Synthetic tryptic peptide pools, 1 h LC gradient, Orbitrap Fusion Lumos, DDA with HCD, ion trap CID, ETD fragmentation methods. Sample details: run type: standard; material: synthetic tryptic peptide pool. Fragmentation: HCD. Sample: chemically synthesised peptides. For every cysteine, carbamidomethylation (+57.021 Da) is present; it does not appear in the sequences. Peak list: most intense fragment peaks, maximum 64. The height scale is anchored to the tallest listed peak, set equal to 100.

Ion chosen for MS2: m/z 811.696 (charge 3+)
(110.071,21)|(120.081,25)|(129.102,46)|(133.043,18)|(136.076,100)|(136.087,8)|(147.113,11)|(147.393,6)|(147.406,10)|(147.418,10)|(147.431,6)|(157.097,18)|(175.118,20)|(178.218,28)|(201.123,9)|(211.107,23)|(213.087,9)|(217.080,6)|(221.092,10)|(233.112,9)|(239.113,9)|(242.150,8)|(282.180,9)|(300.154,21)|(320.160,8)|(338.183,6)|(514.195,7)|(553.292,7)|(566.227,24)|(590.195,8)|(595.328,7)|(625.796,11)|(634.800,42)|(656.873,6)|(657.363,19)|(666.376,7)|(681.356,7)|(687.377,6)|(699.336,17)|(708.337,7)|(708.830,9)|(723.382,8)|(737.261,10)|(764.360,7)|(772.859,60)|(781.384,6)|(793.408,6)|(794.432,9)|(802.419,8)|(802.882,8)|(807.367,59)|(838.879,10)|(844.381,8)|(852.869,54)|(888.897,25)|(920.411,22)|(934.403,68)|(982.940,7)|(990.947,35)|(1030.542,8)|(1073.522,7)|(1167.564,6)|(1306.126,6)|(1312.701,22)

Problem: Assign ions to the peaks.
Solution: 233.112 [y2] | 239.113 [b2] | 338.183 [b3] | 595.328 [b5] | 723.382 [b6] | 1167.564 [b10] | 634.800 [b11++] | 708.337 [b12++] | 772.859 [b13++] | 852.869 [b14++] | 934.403 [b15++] | 990.947 [b16++] | 625.796 [b11-H2O++] | 699.336 [b12-H2O++] | 129.102 [int. GV-CO] | 157.097 [int. GV] | 217.080 [int. SE] | 221.092 [int. YG] | 320.160 [int. YGV] | 566.227 [int. ECYL] | 110.071 [immonium H] | 120.081 [immonium F] | 133.043 [immonium C(cam)] | 136.076 [immonium Y] | 708.830 [b12++ 13C]

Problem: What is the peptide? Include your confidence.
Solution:
  THVRTQNSENTFECYLYGVD (99%)

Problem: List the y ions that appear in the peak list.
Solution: y2.

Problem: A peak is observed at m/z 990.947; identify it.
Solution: Assignment for m/z 990.947: b16++, i.e. the first 16 residues (THVRTQNSENTFECYL), charge 2+.

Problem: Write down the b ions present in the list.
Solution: b2, b3, b5, b6, b10, b11, b12, b13, b14, b15 and b16.